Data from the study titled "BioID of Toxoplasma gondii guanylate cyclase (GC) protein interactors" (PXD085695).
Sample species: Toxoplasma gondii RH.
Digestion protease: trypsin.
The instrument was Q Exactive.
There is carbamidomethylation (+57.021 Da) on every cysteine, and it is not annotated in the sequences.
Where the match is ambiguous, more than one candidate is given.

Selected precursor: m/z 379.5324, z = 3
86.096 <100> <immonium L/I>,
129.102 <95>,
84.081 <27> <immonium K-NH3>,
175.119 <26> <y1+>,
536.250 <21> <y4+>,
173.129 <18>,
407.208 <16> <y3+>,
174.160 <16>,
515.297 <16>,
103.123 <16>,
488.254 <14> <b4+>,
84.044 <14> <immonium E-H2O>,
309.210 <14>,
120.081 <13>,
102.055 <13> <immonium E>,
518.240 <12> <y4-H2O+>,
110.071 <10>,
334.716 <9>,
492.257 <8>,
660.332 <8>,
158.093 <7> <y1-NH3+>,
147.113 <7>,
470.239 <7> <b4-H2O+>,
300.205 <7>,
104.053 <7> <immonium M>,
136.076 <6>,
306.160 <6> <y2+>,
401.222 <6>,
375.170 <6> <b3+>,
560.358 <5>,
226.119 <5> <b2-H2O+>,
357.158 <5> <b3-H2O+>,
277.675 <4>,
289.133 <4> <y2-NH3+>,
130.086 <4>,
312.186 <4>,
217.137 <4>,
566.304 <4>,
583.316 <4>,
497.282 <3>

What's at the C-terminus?
Arginine, i.e. R.

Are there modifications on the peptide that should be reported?
No modification to report.

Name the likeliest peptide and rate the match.
DKMLIETMR, probability 99%

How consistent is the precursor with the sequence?
With a calculated m/z of 379.5316, the error comes to +2.1 ppm.

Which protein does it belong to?
Acetyl-coA carboxylase (BN1205_071180, V4YZX5), residues 3158 to 3166.

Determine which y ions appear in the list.
y1, y2, y3 and y4.

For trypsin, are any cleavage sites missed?
Uncut after K2; total 1.